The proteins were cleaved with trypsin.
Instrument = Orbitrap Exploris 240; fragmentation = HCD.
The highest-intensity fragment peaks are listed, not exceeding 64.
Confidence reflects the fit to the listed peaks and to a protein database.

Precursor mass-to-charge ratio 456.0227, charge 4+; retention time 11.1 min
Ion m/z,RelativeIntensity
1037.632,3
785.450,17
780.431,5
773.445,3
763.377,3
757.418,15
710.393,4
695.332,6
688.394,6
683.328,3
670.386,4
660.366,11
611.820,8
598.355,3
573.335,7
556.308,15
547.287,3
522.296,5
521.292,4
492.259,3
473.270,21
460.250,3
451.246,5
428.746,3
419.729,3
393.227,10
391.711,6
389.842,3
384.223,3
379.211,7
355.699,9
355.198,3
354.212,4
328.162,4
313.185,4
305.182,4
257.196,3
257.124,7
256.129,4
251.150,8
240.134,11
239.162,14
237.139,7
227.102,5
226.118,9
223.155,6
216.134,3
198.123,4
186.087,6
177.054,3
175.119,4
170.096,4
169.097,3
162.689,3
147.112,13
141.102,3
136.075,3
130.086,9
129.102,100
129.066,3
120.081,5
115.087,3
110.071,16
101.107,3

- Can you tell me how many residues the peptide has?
  Its length is 19 residues.

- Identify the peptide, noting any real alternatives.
  KKPQKVAGGAAPSKPASAK [99%]

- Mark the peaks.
  147.112 y(1)
305.182 y(3)
473.270 y(5)
237.139 y(5)²⁺
688.394 y(7)
785.450 y(8)
393.227 y(8)²⁺
428.746 y(9)²⁺
670.386 y(15)²⁺
522.296 y(17)³⁺
257.196 b(2)
129.102 b(2)²⁺
130.086 y(1)-NH3
384.223 y(8)-H2O²⁺
101.107 a(1)
129.066 AG internal
141.102 AP-CO internal
169.097 AP internal
186.087 AGG internal
198.123 PQ-CO internal
216.134 SK internal
226.118 PQ internal
240.134 AAP internal
256.129 APS internal
257.124 AGGA internal
313.185 PSK internal
354.212 KPQ internal

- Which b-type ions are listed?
  b2.

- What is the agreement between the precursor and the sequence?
  A theoretical m/z of 456.0231 puts the error at -0.8 ppm.

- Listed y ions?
  y1, y3, y5, y7, y8, y9, y15 and y17.